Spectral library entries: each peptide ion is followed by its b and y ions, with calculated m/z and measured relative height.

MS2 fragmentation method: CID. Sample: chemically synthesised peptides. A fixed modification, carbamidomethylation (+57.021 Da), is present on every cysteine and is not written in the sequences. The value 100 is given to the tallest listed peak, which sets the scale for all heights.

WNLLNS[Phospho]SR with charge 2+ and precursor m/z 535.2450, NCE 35
175.12, 7 [y1]
262.15, 23 [y2]
272.10, 1 [y4++]
301.13, 66 [b2]
328.64, 2 [y5++]
385.18, 11 [y6++]
414.21, 46 [b3]
429.15, 22 [y3]
442.21, 12 [y7++]
527.30, 49 [b4]
543.19, 22 [y4]
641.34, 10 [b5]
656.28, 72 [y5]
769.36, 100 [y6]
808.34, 2 [b6]
883.40, 13 [y7]
895.37, 2 [b7]

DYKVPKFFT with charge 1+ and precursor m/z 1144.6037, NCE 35
407.19, 2 [b3]
506.26, 15 [b4]
542.30, 2 [y4]
603.31, 1 [b5]
639.35, 100 [y5]
731.41, 2 [b6]
738.42, 11 [y6]
866.51, 8 [y7]
878.48, 29 [b7]
1025.55, 50 [b8]
1029.58, 43 [y8]

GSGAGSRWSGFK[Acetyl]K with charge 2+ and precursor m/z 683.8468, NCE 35
273.12, 3 [b4]
317.22, 42 [y2]
330.14, 3 [b5]
417.17, 3 [b6]
423.70, 8 [b9++]
452.21, 2 [b10++]
464.29, 16 [y3]
475.76, 3 [y7++]
519.28, 14 [y8++]
521.31, 39 [y4]
525.74, 2 [b11++]
547.79, 20 [y9++]
573.27, 35 [b7]
583.31, 24 [y10++]
608.34, 32 [y5]
610.79, 27 [b12++]
611.82, 62 [y11++]
655.34, 27 [y12++]
759.35, 22 [b8]
794.42, 41 [y6]
846.39, 42 [b9]
903.41, 23 [b10]
950.52, 10 [y7]
1037.55, 7 [y8]
1050.48, 95 [b11]
1094.57, 27 [y9]
1165.61, 2 [y10]
1220.58, 100 [b12]
1222.63, 5 [y11]

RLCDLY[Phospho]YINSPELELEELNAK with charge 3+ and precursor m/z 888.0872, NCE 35
270.19, 2 [b2]
332.19, 26 [y3]
430.22, 3 [b3]
445.28, 19 [y4]
451.19, 6 [b6++]
529.79, 2 [y9++]
532.72, 9 [b7++]
545.25, 6 [b4]
574.32, 37 [y5]
589.26, 12 [b8++]
642.84, 100 [y11++]
646.28, 7 [b9++]
658.33, 14 [b5]
686.35, 53 [y12++]
689.80, 49 [b10++]
703.36, 57 [y6]
738.32, 3 [b11++]
743.38, 19 [y13++]
799.92, 10 [y14++]
802.84, 21 [b12++]
816.45, 58 [y7]
859.39, 29 [b13++]
901.36, 32 [b6]
923.91, 16 [b14++]
945.49, 41 [y8]
980.45, 35 [b15++]
1002.96, 4 [y16++]
1044.97, 28 [b16++]
1058.57, 27 [y9]
1059.51, 13 [y17++]
1064.43, 50 [b7]
1109.49, 17 [b17++]
1117.02, 2 [y18++]
1166.03, 68 [b18++]
1177.51, 53 [b8]
1187.62, 10 [y10]
1223.06, 27 [b19++]
1258.57, 16 [b20++]
1284.67, 55 [y11]
1291.55, 33 [b9]
1371.70, 14 [y12]
1378.59, 31 [b10]
1485.74, 13 [y13]

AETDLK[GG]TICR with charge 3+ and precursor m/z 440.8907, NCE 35
175.12, 2 [y1]
201.09, 18 [b2]
224.62, 2 [y3++]
275.14, 5 [y4++]
302.13, 2 [b3]
335.15, 17 [y2]
386.70, 11 [b6++]
396.21, 8 [y5++]
417.16, 6 [b4]
448.23, 10 [y3]
452.76, 8 [y6++]
493.76, 3 [b8++]
510.27, 6 [y7++]
530.25, 10 [b5]
549.28, 28 [y4]
560.79, 100 [y8++]
573.78, 6 [b9++]
625.31, 5 [y9++]
772.38, 2 [b6]
873.43, 1 [b7]

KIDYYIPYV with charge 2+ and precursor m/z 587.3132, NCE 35
260.64, 12 [b4++]
281.15, 4 [y2]
378.20, 77 [y3]
447.24, 13 [b7++]
491.29, 10 [y4]
520.28, 3 [b4]
528.77, 9 [b8++]
654.35, 1 [y5]
683.34, 10 [b5]
796.42, 100 [b6]
893.48, 3 [b7]
1056.54, 12 [b8]

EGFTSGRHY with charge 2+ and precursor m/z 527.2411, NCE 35
182.08, 16 [y1]
187.07, 6 [b2]
266.63, 1 [y4++]
310.15, 4 [y5++]
319.14, 12 [y2]
334.14, 8 [b3]
360.67, 16 [y6++]
368.17, 2 [b7++]
434.21, 27 [y7++]
435.19, 15 [b4]
436.70, 100 [b8++]
462.72, 53 [y8++]
475.24, 5 [y3]
532.26, 21 [y4]
619.29, 63 [y5]
720.34, 55 [y6]
735.34, 10 [b7]
867.41, 4 [y7]
872.40, 20 [b8]
924.43, 1 [y8]

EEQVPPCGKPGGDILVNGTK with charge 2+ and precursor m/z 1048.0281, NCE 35
387.15, 2 [b3]
419.22, 7 [y4]
486.22, 3 [b4]
518.29, 1 [y5]
535.80, 1 [y11++]
561.77, 2 [b10++]
583.27, 4 [b5]
631.38, 2 [y6]
708.37, 1 [y14++]
744.46, 14 [y7]
756.90, 2 [y15++]
805.42, 100 [y16++]
838.92, 1 [b16++]
840.36, 5 [b7]
854.96, 6 [y17++]
859.49, 1 [y8]
897.38, 4 [b8]
916.51, 6 [y9]
973.53, 1 [y10]
974.98, 5 [b19++]
983.51, 9 [y19++]
1025.47, 4 [b9]
1070.58, 40 [y11]
1198.68, 4 [y12]
1255.70, 8 [y13]
1351.59, 14 [b13]
1512.78, 6 [y15]
1577.76, 3 [b15]
1609.84, 65 [y16]
1790.87, 2 [b17]

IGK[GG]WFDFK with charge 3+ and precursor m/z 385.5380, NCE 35
147.11, 4 [y1]
171.11, 8 [b2]
205.11, 1 [y3++]
207.13, 10 [b3++]
278.64, 20 [y4++]
294.18, 90 [y2]
300.17, 34 [b4++]
371.68, 13 [y5++]
373.70, 18 [b5++]
409.21, 39 [y3]
413.25, 10 [b3]
431.22, 91 [b6++]
492.75, 26 [y6++]
504.75, 2 [b7++]
521.26, 100 [y7++]
556.28, 40 [y4]
599.33, 11 [b4]
742.36, 10 [y5]

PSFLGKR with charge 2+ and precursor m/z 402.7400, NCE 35
175.12, 59 [y1]
185.09, 19 [b2]
237.16, 4 [y4++]
303.21, 73 [y2]
310.70, 15 [y5++]
315.68, 10 [b6++]
332.16, 17 [b3]
354.21, 17 [y6++]
360.24, 47 [y3]
445.24, 14 [b4]
473.32, 100 [y4]
502.27, 4 [b5]
620.39, 51 [y5]
630.36, 7 [b6]
707.42, 31 [y6]

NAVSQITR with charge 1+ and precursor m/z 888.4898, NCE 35
276.17, 28 [y2]
285.16, 87 [b3]
372.19, 78 [b4]
389.25, 45 [y3]
500.25, 81 [b5]
517.31, 23 [y4]
604.34, 64 [y5]
613.33, 100 [b6]
703.41, 37 [y6]
714.38, 33 [b7]
774.45, 47 [y7]